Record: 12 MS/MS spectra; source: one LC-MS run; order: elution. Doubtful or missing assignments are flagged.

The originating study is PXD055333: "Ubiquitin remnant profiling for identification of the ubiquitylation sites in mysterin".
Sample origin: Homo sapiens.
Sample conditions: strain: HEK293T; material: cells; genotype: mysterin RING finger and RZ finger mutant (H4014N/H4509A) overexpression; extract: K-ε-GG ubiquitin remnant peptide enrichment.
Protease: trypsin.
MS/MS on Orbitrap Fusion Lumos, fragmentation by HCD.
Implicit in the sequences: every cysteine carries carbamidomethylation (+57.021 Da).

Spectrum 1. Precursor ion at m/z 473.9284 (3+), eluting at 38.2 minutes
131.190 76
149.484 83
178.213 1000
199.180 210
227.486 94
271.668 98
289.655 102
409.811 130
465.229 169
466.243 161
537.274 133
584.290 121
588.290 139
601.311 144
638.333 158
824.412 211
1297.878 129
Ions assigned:
ion	m/z
y3 +YQR	466.243
y4 +A	537.274
y5 +T	638.333
y9-H2O++	588.290
a2	199.180
Top hit: ILQK(gg)GQTAYQR
Est. probability: 90%
Elemental formula: C61H102N20O19 | Order taken from the database: I1-Q6, Y9-R11

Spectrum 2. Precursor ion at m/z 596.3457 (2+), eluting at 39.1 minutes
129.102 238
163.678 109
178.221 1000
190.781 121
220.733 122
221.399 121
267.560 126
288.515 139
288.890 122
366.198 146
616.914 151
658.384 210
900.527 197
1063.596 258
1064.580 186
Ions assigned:
ion	m/z
y6	658.384
y7 +K(gg)	900.527
y8 +Y	1063.596
Top hit: KYK(gg)EALLGR
Est. probability: 90%
Elemental formula: C53H90N16O15 | Protein's organism: Homo sapiens | Order taken from the database: E4-R9

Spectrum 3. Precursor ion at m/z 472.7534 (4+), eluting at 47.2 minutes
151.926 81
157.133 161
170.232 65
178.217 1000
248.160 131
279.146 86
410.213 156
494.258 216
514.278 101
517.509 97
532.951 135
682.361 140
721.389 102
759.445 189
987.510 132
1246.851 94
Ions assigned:
ion	m/z
y2 +TK	248.160
y6	682.361
y7++ +H	410.213
y9 +PA	987.510
y9++	494.258
Top hit: YK(gg)PGKGGVPAHMFGVTK
Est. probability: 45%
Could also be: YKPGK(gg)GGVPAHMFGVTK (prob. 45%)
The fragments leave the site open.
Protein's organism: Homo sapiens

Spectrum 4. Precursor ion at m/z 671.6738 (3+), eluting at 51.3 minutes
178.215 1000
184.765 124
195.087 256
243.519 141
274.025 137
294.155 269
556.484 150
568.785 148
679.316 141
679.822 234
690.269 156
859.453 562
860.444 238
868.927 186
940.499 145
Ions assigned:
ion	m/z
y8	859.453
y15++	860.444
b2 +GH	195.087
b3 +V	294.155
b10-H2O++	568.785
Top hit: GHVTGIDMTK(gg)GQVEVAEK
Est. probability: 60%

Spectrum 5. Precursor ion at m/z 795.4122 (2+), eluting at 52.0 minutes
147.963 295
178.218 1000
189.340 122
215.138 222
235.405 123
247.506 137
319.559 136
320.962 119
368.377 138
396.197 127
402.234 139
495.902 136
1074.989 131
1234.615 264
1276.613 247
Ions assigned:
ion	m/z
y9	1276.613
b2 +TL	215.138
Top hit: TLVWSEK(gg)EQVEK
Est. probability: 55%
Could also be: TLVWSEKEQVEK(gg) (prob. 5%)
The fragments leave the site open.

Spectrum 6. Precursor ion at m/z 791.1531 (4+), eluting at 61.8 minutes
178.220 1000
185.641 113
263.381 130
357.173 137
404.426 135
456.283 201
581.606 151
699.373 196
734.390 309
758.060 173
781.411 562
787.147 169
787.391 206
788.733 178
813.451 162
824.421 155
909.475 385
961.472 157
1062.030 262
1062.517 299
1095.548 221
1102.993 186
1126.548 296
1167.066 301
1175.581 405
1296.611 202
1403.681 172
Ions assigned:
ion	m/z
y6	781.411
y7 +Q	909.475
y8 +W	1095.548
y18++	1175.581
b4	456.283
b6 +NE	699.373
y18-NH3++	1167.066
Top hit: IDKVNEIVETNRPDSK(gg)NWQYQETIK
Est. probability: 90%
Elemental formula: C137H217N39O47 | Protein's organism: Homo sapiens | Order taken from the database: I1-V4, N5-E6, V8-N17, Y20-K25

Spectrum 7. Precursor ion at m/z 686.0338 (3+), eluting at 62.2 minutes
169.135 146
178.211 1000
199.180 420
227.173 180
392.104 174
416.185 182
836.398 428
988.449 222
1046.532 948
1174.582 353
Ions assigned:
ion	m/z
y7	836.398
y9 +PL	1046.532
y10 +Q	1174.582
b2 +II	227.173
a2	199.180
Top hit: IINAVEK(gg)QPLSSNMIER
Est. probability: 90%
Elemental formula: C87H150N26O29S | Protein's organism: Homo sapiens | Order taken from the database: N3-K7, P9-L10, S11-R17

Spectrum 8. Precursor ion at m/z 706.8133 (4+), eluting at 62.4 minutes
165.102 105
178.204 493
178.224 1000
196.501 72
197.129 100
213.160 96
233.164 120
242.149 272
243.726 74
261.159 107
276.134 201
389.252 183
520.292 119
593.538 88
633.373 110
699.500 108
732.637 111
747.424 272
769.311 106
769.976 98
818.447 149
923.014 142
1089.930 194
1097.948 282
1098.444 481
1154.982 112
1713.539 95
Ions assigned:
ion	m/z
y2 +K(gg)K	389.252
y3 +M	520.292
y4 +L	633.373
y5 +N	747.424
y6 +A	818.447
y17++	1097.948
b3 +AAV	242.149
y17++ M+1	1098.444
Top hit: AAVLFQPCGHMCACENCANLMK(gg)K
Est. probability: 85%
Elemental formula: C115H186N36O35S6 | Protein's organism: Homo sapiens | Order taken from the database: A1-V3, L4-Q6, P7-C17, K22-K23

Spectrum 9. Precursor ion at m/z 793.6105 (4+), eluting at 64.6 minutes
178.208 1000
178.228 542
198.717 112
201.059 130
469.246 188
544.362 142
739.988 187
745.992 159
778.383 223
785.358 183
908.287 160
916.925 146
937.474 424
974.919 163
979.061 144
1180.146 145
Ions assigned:
ion	m/z
y8	937.474
y8++	469.246
b15++	974.919
Top hit: SFAHCASVYK(gg)HHYMDGQTPCLFVSSK
Est. probability: 60%

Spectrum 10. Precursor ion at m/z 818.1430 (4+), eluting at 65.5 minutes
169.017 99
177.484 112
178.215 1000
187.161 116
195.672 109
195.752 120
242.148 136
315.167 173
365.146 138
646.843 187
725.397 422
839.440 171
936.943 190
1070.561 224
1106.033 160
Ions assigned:
ion	m/z
y6	725.397
y7 +N	839.440
b3 +ALG	242.148
b16++	936.943
Top hit: ALGIHQTGQK(gg)VTDDMYAEQTENPENPLR
Est. probability: 60%

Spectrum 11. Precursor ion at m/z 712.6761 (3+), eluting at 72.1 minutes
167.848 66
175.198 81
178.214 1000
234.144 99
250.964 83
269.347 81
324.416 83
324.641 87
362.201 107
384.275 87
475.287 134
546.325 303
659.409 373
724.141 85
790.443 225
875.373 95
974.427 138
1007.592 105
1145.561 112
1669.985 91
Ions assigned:
ion	m/z
y2 +SK	234.144
y3 +Q	362.201
y4 +I	475.287
y5 +A	546.325
y6 +L	659.409
y7 +M	790.443
b7	875.373
b8 +V	974.427
y10-NH3	1145.561
Top hit: GPMSMK(gg)EVDEQMLAIQSK
Est. probability: 90%
Elemental formula: C88H150N24O31S3 | Protein's organism: Homo sapiens | Order taken from the database: G1-E7, D9-Q11, S17-K18

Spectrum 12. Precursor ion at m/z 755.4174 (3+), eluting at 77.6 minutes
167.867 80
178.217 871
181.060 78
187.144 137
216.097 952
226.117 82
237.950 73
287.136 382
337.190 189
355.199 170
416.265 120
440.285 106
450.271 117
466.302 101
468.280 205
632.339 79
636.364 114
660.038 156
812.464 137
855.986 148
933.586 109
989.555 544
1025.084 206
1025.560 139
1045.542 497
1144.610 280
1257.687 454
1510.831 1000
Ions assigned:
ion	m/z
y4	416.265
y6 +TD	632.339
y9 +GNK(gg)	1045.542
y10 +V	1144.610
y11 +L	1257.687
y14 +PGV	1510.831
y15++ +L	812.464
y16++ +S	855.986
y19++ +PGI	989.555
y19+++	660.038
y20++ +A	1025.084
b2 +SQ	216.097
b3 +A	287.136
internal-APG	226.117
internal-PGIS	355.199
internal-PGVLV	466.302
internal-PGISL	468.280
Top hit: SQAPGISLPGVLVGNK(gg)TDLAGR
Est. probability: 90%
Elemental formula: C97H166N30O32 | Protein's organism: Homo sapiens | Order taken from the database: S1-Q2, P4-I6, P9-V11, G14-K16, T17-D18, L19-R22